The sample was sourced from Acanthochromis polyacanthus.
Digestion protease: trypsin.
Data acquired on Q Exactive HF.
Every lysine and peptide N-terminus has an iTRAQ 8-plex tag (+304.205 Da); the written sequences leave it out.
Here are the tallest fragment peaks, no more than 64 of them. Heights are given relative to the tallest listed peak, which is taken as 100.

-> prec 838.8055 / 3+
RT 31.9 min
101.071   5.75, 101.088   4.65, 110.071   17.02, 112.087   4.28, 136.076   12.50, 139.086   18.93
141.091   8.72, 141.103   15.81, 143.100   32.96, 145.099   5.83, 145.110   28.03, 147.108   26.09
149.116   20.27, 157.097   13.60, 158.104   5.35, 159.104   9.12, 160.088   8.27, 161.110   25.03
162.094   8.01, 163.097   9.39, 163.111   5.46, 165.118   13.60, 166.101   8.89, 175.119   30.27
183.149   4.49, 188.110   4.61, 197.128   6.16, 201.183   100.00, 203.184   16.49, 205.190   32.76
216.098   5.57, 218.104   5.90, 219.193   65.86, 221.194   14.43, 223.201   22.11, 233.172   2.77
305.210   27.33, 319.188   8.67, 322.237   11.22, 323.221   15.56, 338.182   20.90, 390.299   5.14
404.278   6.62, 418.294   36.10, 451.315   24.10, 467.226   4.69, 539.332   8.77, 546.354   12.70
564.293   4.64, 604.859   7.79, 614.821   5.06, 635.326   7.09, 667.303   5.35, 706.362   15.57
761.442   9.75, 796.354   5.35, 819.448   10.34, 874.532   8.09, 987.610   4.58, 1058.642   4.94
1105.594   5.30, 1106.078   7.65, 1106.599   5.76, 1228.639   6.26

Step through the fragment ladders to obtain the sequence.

The uncharged mass of the precursor at m/z 838.8055 (3+) is 2513.395 Da.

We read the y series from the C-terminus, starting from water plus a proton (19.018):
y1 175.119: +156.101 = R
y2 338.182: +163.063 = Y
y3 467.226: +129.044 = E
y5 667.303: +200.077 = a gap that may be A + E, or C + P (this step gives no order)
y6 796.354: +129.051 = E
y7 1228.639: +432.285 = K(+304.21)
Step from the final y ion to the whole peptide (MH+): 1285.76 = a gap of unknown composition

Reading from the N-terminal end, the b series starts at a proton (1.007):
b1 418.294: +417.287 = L/I with the terminal +304.21
b2 546.354: +128.060 = Q
b4 761.442: +215.088 = a gap that may be N + T, or Q + S (this step gives no order)
b5 874.532: +113.090 = L/I
b6 987.610: +113.078 = L/I
b7 1058.642: +71.032 = A

The complement of y 1228.639 lies 228.13 from b 1058.642: a gap that may be D + L/I, or E + V (this step gives no order)

Reading, N- to C-terminus: LQ{215.088}LLA{228.13}KE{200.077}EYR (unresolved stretches are given as masses). Any L could be I.

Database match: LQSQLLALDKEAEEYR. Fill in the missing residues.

Gap 215.088 -> SQ (215.091)
Gap 228.13 -> LD (228.111)
Gap 200.077 -> AE (200.080)
Total: 2513.395 Da calculated, 2513.395 Da from the precursor.

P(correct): 99%
Interpreted peaks: 101.07 [Q immonium]; 112.09 [R-NH3 immonium]; 136.08 [Y immonium]; 175.12 [y1]; 305.21 [intact tag]; 338.18 [y2]; 390.30 [a1]; 418.29 [b1]; 467.23 [y3]; 546.35 [b2]; 614.82 [y7^2+]; 667.30 [y5]; 761.44 [b4]; 796.35 [y6]; 874.53 [b5]; 987.61 [b6]; 1058.64 [b7]; 1228.64 [y7]